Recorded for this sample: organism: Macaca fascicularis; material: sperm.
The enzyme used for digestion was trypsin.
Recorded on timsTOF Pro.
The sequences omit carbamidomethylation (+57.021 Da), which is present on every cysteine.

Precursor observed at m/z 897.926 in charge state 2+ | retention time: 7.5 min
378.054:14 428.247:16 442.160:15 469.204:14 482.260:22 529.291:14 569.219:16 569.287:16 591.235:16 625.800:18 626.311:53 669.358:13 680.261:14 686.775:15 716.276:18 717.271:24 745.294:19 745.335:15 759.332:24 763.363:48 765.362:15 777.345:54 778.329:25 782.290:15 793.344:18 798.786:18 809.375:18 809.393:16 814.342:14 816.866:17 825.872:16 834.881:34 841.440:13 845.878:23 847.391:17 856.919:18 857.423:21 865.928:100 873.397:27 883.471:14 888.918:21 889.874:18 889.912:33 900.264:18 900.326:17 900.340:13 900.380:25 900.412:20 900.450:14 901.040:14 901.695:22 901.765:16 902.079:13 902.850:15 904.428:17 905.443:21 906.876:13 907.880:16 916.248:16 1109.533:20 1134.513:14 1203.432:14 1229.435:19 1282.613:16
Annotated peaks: 428.247: b4; 482.260: y4; 529.291: b5; 569.287: y5; 626.311: y6; 763.363: y7; 765.362: b14-H2O(2+); 777.345: y14(2+); 865.928: precursor-CH4SO(2+); 873.397: y8-H2O; 888.918: precursor-H2O(2+); 904.428: b8
Likeliest peptide: LKGETM[Oxidation]DLQHGSSFTK
Assignment confidence: secure
Modifications: oxidation on M6
Elemental formula: C76H123N21O27S
Calculated mass: 1793.8618 Da
Intensity explained: 30%
Residues whose order the peaks leave open: L1-K2, G3-E4, M6-L8, S13-K16